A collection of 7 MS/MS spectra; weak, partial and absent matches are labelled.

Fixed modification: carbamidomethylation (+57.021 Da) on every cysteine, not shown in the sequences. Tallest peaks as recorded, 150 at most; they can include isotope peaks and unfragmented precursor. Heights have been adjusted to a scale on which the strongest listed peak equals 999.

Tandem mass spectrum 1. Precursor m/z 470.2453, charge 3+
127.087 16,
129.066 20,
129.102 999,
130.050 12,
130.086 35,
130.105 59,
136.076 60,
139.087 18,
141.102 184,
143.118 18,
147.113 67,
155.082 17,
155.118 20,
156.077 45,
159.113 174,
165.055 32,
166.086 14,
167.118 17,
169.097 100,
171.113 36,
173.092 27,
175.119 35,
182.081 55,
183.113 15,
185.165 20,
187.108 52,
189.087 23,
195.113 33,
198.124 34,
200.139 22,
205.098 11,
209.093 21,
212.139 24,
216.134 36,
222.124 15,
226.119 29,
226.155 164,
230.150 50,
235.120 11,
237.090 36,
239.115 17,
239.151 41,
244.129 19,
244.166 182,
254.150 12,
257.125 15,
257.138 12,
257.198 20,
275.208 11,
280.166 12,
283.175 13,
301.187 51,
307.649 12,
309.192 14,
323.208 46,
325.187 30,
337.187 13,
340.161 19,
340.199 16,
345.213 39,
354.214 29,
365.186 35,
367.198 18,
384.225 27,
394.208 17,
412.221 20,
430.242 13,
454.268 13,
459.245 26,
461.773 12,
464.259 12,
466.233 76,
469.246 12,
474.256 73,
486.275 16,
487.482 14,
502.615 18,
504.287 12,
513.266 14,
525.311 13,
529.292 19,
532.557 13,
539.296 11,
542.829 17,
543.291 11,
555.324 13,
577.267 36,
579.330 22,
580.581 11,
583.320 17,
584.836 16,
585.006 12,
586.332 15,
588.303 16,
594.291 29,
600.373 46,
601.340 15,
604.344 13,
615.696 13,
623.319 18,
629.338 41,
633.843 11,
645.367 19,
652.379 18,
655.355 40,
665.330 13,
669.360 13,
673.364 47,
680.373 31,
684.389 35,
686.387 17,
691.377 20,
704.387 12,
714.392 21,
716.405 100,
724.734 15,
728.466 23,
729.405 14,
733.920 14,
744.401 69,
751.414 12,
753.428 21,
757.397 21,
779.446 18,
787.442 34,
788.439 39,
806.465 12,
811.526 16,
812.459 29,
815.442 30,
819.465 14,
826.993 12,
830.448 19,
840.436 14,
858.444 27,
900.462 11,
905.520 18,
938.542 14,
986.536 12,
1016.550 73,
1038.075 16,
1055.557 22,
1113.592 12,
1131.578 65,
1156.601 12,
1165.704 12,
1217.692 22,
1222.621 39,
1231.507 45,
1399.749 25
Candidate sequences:
  SVSRVGSAAQTKAM[Oxidation]: near certain, 99%
Modifications: oxidation on M14 | Precursor mass error: +0.0 ppm | Backbone bonds with an ion: 9 of 13 | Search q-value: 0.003 | Neutral mass: 1407.714 Da
Interpreted peaks: y2 = 237.090, y3 = 365.186, y4 = 466.233, y5 = 594.291, y6 = 665.330, y12 = 1222.621, b2 = 187.108, b4 = 430.242, b6 = 586.332, b7 = 673.364, b7++ = 337.187, b8 = 744.401, b9 = 815.442, y2-CH4SO = 173.092, y3-CH4SO = 301.187, y5-NH3 = 577.267, b2-H2O = 169.097, b7-H2O = 655.355, a2 = 159.113, a7 = 645.367, a8 = 716.405, a9 = 787.442

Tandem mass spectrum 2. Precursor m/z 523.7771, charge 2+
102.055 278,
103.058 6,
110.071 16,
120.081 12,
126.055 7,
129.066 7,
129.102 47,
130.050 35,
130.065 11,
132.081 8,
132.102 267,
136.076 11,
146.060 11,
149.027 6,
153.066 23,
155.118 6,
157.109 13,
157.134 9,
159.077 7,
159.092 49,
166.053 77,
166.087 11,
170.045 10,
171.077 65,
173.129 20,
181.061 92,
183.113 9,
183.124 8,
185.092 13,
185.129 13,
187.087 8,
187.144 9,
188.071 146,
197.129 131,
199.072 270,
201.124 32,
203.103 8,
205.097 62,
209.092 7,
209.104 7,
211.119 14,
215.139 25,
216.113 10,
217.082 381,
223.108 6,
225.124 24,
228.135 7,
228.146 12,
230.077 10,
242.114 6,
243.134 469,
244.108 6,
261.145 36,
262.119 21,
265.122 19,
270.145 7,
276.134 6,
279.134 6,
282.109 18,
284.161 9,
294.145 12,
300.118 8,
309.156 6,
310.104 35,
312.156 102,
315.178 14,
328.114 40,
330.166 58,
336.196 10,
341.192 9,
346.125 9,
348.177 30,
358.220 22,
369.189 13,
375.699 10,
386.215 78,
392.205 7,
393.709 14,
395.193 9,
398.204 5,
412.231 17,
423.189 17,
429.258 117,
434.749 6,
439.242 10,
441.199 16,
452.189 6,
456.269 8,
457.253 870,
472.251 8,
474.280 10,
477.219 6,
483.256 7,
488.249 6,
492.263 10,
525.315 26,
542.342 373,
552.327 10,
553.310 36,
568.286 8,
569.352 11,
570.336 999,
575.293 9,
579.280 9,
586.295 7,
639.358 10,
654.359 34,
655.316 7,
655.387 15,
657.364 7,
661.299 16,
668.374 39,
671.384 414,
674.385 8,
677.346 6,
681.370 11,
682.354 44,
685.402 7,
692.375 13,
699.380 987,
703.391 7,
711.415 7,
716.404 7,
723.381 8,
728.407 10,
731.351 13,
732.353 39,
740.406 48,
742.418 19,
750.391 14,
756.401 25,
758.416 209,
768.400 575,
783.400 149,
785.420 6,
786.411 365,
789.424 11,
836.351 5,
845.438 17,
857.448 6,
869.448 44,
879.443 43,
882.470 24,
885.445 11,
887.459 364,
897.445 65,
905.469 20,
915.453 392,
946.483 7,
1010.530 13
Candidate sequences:
  RASAALESEL: near certain, 99%
Modifications: none | Precursor mass error: -0.7 ppm | Backbone bonds with an ion: 8 of 9 | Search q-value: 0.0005 | Neutral mass: 1045.540 Da
Interpreted peaks: y1 = 132.102, y2 = 261.145, y3 = 348.177, y4 = 477.219, b2 = 228.146, b3 = 315.178, b4 = 386.215, b5 = 457.253, b6 = 570.336, b7 = 699.380, b8 = 786.411, b8++ = 393.709, b9 = 915.453, y2-H2O = 243.134, y3-H2O = 330.166, b2-NH3 = 211.119, b4-NH3 = 369.189, b5-H2O = 439.242, b6-H2O = 552.327, b6-NH3 = 553.310, b7-H2O = 681.370, b7-NH3 = 682.354, b7-H2O++ = 341.192, b8-H2O = 768.400, b9-H2O = 897.445, a4 = 358.220, a5 = 429.258, a6 = 542.342, a7 = 671.384, a8 = 758.416, a9 = 887.459, internal-AL-CO = 157.134, internal-AS = 159.077, internal-AL = 185.129, internal-ES-H2O = 199.072, internal-ES = 217.082, internal-ESE-H2O = 328.114, internal-ESE = 346.125, immonium E = 102.055, immonium E 13C = 103.058

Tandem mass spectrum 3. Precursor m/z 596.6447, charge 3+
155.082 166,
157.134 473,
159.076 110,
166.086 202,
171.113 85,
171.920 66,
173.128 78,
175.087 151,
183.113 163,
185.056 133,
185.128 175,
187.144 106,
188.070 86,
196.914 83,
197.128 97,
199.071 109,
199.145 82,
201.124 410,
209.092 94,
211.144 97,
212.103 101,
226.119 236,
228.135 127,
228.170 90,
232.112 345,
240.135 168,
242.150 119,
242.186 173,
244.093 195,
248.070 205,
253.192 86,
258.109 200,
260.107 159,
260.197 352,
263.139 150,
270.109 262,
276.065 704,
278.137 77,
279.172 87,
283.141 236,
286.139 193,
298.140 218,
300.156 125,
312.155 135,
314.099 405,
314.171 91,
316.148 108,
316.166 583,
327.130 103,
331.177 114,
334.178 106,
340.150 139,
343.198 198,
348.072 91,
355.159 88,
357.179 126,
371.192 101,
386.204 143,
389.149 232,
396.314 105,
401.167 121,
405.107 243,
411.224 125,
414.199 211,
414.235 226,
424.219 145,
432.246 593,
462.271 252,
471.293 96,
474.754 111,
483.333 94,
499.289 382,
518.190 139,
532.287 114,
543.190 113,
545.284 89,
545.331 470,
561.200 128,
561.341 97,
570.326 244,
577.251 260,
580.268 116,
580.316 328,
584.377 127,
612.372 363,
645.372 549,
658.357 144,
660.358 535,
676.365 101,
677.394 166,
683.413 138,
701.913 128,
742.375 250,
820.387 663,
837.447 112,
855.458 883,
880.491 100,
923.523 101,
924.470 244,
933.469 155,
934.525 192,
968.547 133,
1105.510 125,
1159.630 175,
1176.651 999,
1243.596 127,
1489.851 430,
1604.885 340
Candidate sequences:
  IKEGAIAGDLCDLGDKL: near certain, 99%
Modifications: only the fixed ones | Precursor mass error: -0.7 ppm | Backbone bonds with an ion: 10 of 16 | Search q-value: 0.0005 | Neutral mass: 1786.912 Da
Interpreted peaks: y2 = 260.197, y4 = 432.246, y5 = 545.331, y6 = 660.358, y7 = 820.387, y8 = 933.469, y10 = 1105.510, b2 = 242.186, b5 = 499.289, b6 = 612.372, b7 = 683.413, b9 = 855.458, b10 = 968.547, b12 = 1243.596, y4-H2O = 414.235, y11-NH3++ = 580.268, b4-NH3 = 411.224, b9-H2O = 837.447, a5 = 471.293, a6 = 584.377, internal-GAI = 242.150, internal-AGD = 244.093, internal-EGA = 258.109, internal-GDL = 286.139, internal-IAGD = 357.179, internal-EGAI = 371.192, internal-KEGA = 386.204, internal-DLC = 389.149, internal-DLGD = 401.167

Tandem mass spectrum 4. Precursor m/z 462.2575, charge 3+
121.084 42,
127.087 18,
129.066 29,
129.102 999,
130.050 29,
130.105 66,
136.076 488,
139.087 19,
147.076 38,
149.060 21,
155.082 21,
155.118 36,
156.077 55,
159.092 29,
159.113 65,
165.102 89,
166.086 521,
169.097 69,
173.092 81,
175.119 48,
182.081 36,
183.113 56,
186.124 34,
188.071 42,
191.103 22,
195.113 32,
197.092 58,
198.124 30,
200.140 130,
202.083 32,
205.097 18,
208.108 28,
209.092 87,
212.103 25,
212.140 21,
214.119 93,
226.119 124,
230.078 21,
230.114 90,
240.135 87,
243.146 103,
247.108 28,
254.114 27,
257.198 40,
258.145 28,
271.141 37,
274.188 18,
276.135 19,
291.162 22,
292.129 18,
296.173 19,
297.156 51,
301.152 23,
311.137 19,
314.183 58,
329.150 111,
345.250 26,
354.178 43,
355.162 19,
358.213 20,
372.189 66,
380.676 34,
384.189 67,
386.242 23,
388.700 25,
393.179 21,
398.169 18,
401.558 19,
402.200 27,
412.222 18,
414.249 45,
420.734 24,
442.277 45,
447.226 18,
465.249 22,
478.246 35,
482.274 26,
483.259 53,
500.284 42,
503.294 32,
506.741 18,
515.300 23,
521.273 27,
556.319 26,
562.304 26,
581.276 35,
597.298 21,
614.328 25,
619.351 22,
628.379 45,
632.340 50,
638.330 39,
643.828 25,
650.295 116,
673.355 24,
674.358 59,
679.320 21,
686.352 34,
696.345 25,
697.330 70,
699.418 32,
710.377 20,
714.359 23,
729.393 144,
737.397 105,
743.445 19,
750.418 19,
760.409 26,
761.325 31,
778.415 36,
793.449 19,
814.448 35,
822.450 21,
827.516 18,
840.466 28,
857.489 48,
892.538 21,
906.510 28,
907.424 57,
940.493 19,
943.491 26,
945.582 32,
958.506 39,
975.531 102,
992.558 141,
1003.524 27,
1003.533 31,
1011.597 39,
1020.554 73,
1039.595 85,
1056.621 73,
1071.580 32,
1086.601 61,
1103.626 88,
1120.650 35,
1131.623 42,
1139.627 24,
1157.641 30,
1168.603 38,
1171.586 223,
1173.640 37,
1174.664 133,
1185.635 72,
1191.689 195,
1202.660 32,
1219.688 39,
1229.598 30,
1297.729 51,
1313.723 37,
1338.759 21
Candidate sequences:
  AKNKEKKTQYF: near certain, 99%
Modifications: none | Precursor mass error: -0.3 ppm | Backbone bonds with an ion: 9 of 10 | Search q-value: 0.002 | Neutral mass: 1383.751 Da
Interpreted peaks: y1 = 166.086, y2 = 329.150, y5 = 686.352, y6 = 814.448, y7 = 943.491, y8 = 1071.580, y9 = 1185.635, y10 = 1313.723, b2 = 200.140, b3 = 314.183, b4 = 442.277, b6 = 699.418, b7 = 827.516, b9 = 1056.621, b10 = 1219.688, y9-NH3 = 1168.603, b2-NH3 = 183.113, b3-H2O = 296.173, b3-NH3 = 297.156, b9-NH3 = 1039.595, b10-NH3 = 1202.660, a10 = 1191.689, internal-NKE-H2O = 354.178, internal-NKE = 372.189, internal-KEK = 386.242, internal-TQY = 393.179, internal-KNKE = 500.284, internal-KTQY = 521.273, immonium Y = 136.076

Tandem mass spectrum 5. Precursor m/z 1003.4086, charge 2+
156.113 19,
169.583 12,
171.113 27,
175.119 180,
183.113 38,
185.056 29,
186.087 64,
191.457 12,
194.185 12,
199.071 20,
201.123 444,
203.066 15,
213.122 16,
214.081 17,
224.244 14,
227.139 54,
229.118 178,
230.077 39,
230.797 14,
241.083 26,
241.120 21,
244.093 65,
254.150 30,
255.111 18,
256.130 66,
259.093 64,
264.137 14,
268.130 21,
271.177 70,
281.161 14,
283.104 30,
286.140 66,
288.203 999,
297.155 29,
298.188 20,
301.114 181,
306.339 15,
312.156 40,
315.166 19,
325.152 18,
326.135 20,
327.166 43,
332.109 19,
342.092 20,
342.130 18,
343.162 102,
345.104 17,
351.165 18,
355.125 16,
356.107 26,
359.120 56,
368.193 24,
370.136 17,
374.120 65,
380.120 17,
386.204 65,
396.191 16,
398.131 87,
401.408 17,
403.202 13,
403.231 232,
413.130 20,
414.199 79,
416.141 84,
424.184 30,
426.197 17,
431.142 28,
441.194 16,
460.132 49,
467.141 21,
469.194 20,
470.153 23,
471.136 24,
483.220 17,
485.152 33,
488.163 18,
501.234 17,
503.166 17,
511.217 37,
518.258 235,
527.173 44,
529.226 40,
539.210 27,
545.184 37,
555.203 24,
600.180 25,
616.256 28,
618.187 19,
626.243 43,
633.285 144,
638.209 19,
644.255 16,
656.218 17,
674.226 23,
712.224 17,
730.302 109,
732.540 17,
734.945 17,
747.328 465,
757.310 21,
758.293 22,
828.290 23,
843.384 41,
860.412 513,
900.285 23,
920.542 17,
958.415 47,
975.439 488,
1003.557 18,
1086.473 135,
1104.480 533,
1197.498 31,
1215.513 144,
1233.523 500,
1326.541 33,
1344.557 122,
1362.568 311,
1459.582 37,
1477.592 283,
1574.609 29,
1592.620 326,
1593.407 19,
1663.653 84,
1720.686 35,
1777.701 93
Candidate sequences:
  DLGGADDEEEDINDDDIR: near certain, 99%
Modifications: none | Precursor mass error: -0.3 ppm | Backbone bonds with an ion: 16 of 17 | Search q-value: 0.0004 | Neutral mass: 2004.803 Da
Interpreted peaks: y1 = 175.119, y2 = 288.203, y3 = 403.231, y4 = 518.258, y5 = 633.285, y6 = 747.328, y7 = 860.412, y8 = 975.439, y9 = 1104.480, y10 = 1233.523, y11 = 1362.568, y12 = 1477.592, y13 = 1592.620, y14 = 1663.653, y15 = 1720.686, y16 = 1777.701, b2 = 229.118, b3 = 286.140, b4 = 343.162, b5 = 414.199, b6 = 529.226, b7 = 644.255, y2-NH3 = 271.177, y3-NH3 = 386.204, y4-NH3 = 501.234, y5-NH3 = 616.256, y6-NH3 = 730.302, y7-NH3 = 843.384, y8-NH3 = 958.415, y9-H2O = 1086.473, y10-H2O = 1215.513, y11-H2O = 1344.557, y12-H2O = 1459.582, y13-H2O = 1574.609, b3-H2O = 268.130, b4-H2O = 325.152, b5-H2O = 396.191, b6-H2O = 511.217, b7-H2O = 626.243, a2 = 201.123, a4 = 315.166, internal-LG = 171.113, internal-GGA = 186.087, internal-ND = 230.077, internal-EE-H2O = 241.083, internal-GAD = 244.093, internal-EE = 259.093, internal-GGAD = 301.114, internal-NDD = 345.104, internal-DEE-H2O = 356.107, internal-GADD = 359.120, internal-DEE = 374.120, internal-ADDE = 431.142, internal-NDDD = 460.132, internal-DEEE = 503.166

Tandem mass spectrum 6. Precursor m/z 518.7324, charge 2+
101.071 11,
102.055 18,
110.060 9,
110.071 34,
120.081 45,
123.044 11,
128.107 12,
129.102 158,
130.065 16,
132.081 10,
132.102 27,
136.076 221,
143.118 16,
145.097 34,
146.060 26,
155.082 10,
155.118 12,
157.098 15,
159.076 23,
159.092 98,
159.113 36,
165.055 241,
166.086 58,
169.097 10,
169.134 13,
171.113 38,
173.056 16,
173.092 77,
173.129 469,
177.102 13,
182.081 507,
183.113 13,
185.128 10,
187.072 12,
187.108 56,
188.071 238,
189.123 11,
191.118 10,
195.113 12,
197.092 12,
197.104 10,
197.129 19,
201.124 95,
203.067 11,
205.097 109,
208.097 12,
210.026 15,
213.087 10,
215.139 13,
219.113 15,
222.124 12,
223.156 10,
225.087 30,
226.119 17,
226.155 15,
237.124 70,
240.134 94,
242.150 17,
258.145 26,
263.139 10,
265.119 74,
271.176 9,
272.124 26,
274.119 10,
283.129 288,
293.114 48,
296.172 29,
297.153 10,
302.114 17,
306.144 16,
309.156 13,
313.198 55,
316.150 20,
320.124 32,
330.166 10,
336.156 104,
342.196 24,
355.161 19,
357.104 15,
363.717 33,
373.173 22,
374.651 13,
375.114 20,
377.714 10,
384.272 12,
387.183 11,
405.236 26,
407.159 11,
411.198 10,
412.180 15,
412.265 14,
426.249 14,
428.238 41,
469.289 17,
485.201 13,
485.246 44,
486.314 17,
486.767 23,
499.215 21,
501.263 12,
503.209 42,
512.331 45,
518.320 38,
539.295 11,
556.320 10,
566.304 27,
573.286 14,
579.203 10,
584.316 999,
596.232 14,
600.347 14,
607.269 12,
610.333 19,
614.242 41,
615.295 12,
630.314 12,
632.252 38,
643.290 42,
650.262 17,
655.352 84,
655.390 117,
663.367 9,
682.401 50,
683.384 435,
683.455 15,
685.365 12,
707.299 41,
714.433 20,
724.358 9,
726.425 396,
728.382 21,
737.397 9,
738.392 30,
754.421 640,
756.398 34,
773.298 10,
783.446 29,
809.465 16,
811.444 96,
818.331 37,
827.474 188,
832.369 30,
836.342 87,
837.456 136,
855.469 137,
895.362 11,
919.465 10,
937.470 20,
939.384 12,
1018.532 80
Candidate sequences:
  SLEKDGSDW: likely, 80%
Neutral mass: 1035.450 Da
Interpreted peaks: y1 = 205.097, y2 = 320.124, y3 = 407.159, y5 = 579.203, y6 = 707.299, y7 = 836.342, b2 = 201.124, b3 = 330.166, b5 = 573.286, b6 = 630.314, b8 = 832.369, y2-H2O = 302.114, y7-H2O = 818.331, b2-H2O = 183.113, a2 = 173.129, immonium E = 102.055, immonium W = 159.092

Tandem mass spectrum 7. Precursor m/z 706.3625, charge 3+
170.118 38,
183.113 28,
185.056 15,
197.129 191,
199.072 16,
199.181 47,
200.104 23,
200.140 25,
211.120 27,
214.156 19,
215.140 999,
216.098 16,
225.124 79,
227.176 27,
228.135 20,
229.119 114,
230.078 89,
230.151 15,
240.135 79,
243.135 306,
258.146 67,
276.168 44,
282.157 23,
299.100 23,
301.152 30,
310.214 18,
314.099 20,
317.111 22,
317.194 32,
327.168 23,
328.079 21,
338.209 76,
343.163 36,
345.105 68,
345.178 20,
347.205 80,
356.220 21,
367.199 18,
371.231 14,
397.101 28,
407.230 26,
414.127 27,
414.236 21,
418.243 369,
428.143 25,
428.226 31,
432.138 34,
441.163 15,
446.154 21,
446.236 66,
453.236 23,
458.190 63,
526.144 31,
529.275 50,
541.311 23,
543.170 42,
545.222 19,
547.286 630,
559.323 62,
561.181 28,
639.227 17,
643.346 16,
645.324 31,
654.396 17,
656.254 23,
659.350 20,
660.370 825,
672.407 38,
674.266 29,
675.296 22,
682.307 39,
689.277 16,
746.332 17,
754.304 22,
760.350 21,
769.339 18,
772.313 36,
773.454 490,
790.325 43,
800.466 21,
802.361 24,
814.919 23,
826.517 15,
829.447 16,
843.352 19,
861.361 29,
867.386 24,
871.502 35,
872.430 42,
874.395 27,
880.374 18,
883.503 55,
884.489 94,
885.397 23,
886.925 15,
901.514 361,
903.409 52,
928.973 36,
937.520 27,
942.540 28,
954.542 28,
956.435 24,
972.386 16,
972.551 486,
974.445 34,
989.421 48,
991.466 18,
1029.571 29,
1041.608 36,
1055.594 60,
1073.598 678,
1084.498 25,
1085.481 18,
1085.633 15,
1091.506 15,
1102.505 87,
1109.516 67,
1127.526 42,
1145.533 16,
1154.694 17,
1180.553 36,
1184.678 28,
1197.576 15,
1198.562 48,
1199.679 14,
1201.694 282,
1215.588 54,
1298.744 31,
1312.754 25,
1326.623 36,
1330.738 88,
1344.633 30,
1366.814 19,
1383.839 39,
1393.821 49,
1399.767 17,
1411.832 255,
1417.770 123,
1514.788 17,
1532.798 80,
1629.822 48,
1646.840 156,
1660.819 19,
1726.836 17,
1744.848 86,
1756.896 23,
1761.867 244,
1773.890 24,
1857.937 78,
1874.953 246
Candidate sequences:
  EILDNDSEKTAQIIEAART: near certain, 99%
Modifications: none | Precursor mass error: +0.4 ppm | Backbone bonds with an ion: 16 of 18 | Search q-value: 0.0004 | Neutral mass: 2116.066 Da
Interpreted peaks: y2 = 276.168, y3 = 347.205, y4 = 418.243, y5 = 547.286, y6 = 660.370, y7 = 773.454, y8 = 901.514, y9 = 972.551, y10 = 1073.598, y11 = 1201.694, y12 = 1330.738, y13 = 1417.770, y14 = 1532.798, y15 = 1646.840, y16 = 1761.867, y17 = 1874.953, b2 = 243.135, b3 = 356.220, b10 = 1145.533, b12 = 1344.633, y5-H2O = 529.275, y6-NH3 = 643.346, y8-H2O = 883.503, y8-NH3 = 884.489, y9-H2O = 954.542, y10-H2O = 1055.594, y11-NH3 = 1184.678, y13-H2O = 1399.767, y14-H2O = 1514.788, y15-NH3 = 1629.822, y15-H2O++ = 814.919, y16-NH3 = 1744.848, y16-H2O++ = 872.430, y17-NH3 = 1857.937, y17-H2O++ = 928.973, b2-H2O = 225.124, b3-H2O = 338.209, b4-H2O = 453.236, b6-H2O = 682.307, b7-H2O = 769.339, b10-H2O = 1127.526, b11-H2O = 1198.562, b12-H2O = 1326.623, a2 = 215.140, internal-IL-CO = 199.181, internal-AQ = 200.104, internal-IL = 227.176, internal-LD = 229.119, internal-DN = 230.078, internal-KT = 230.151, internal-EK-H2O = 240.135, internal-EK = 258.146, internal-NDS-H2O = 299.100, internal-TAQ = 301.152, internal-NDS = 317.111, internal-SEK-H2O = 327.168, internal-LDN = 343.163, internal-DND = 345.105, internal-SEK = 345.178, internal-TAQI = 414.236, internal-EAAR = 428.226, internal-DNDS = 432.138, internal-NDSE = 446.154, internal-LDND = 458.190

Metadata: Origin (species): Caenorhabditis elegans. Protease: chymotrypsin.